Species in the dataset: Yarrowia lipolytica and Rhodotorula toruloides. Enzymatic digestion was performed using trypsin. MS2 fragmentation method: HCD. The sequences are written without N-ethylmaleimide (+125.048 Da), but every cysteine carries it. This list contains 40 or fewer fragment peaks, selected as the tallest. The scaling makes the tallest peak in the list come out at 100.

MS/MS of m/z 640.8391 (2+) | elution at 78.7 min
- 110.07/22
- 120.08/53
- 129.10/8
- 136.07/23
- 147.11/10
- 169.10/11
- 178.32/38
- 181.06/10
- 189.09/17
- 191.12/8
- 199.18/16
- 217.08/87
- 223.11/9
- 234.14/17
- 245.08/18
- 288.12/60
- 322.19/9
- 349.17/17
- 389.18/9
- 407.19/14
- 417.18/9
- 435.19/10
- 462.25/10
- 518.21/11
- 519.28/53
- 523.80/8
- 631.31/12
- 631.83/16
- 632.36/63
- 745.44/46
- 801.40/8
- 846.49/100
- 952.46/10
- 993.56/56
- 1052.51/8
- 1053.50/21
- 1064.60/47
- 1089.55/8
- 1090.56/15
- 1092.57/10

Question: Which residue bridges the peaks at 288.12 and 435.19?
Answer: Gap of 147.07 observed, consistent with residue mass 147.07 for phenylalanine (F).

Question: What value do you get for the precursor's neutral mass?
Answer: By the relation M = (m/z − 1.00728) × 2, M is 1279.664 Da.

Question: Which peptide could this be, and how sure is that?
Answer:
  TDAFTILGIDSK [0.99]

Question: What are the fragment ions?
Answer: {"Imm-F": 120.08, "y1-H2O": 129.10, "y1": 147.11, "a2": 189.09, "b2": 217.08, "y2": 234.14, "b3": 288.12, "y3": 349.17, "a4": 407.19, "b4-H2O": 417.18, "b4": 435.19, "y4": 462.25, "y5": 519.28, "y10-H2O^2": 523.80, "b6-H2O": 631.31, "prec-H2O^2": 631.83, "y6": 632.36, "y7": 745.44, "y8": 846.49, "y9": 993.56, "y10": 1064.60}